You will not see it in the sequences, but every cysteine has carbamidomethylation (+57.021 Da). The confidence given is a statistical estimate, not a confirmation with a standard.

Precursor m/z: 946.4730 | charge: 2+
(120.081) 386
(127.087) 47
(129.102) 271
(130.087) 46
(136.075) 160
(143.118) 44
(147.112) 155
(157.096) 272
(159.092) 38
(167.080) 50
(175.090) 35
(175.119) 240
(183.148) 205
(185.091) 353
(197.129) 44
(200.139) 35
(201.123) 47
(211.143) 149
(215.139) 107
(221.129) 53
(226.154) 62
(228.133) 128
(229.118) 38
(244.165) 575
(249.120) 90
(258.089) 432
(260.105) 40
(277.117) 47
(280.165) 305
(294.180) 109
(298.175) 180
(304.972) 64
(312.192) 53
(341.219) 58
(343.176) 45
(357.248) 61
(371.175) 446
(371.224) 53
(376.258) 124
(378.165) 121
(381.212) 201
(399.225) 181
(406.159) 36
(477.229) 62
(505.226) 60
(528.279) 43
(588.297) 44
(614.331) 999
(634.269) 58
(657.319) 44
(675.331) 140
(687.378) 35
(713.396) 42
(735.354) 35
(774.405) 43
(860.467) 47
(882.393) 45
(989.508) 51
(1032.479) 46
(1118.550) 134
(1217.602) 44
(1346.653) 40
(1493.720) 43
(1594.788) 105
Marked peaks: 147.112 = y1+, 244.165 = y2+, 357.248 = y3+, 614.331 = y5+, 713.396 = y6+, 860.467 = y7+, 989.508 = y8+, 1118.550 = y9+, 1346.653 = y11+, 1493.720 = y12+, 1594.788 = y13+, 185.091 = b2+, 298.175 = b3+, 399.225 = b4+, 675.331 = b6+, 774.405 = b7+, 1032.479 = b9+, 129.102 = y1-H2O+, 130.087 = y1-NH3+, 226.154 = y2-H2O+, 167.080 = b2-H2O+, 280.165 = b3-H2O+, 381.212 = b4-H2O+, 528.279 = b5-H2O+, 657.319 = b6-H2O+, 157.096 = a2+, 183.148 = int(PI-CO), 197.129 = int(VP), 201.123 = int(EV-CO), 211.143 = int(PI), 215.139 = int(IT), 221.129 = int(TF-CO), 229.118 = int(EV), 249.120 = int(TF), 258.089 = int(PC), 277.117 = int(FE), 294.180 = int(PIT-H2O), 312.192 = int(PIT), 371.175 = int(PCI), 378.165 = int(TFE), 406.159 = int(EEF), 477.229 = int(TFEV), 505.226 = int(FEVE), 588.297 = int(PITFE), 120.081 = F immonium
Possible identities:
1. SPITFEVEEFVPCIPK - confident
Modifications: only the fixed ones
Matched intensity: 84%
Bond coverage: 13 of 15
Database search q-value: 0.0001
Species: Mus musculus
Observed mass: 1890.931 Da
Residues the ladder does not order: S1-P2, P12-C13

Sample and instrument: The sample was taken from Mus musculus. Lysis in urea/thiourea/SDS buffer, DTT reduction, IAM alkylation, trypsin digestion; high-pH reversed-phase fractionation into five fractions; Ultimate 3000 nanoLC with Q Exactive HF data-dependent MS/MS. Conditions of this sample: material: male germ cells; fraction: fraction 3. The proteins were cleaved with trypsin. Setup: Q Exactive HF, HCD.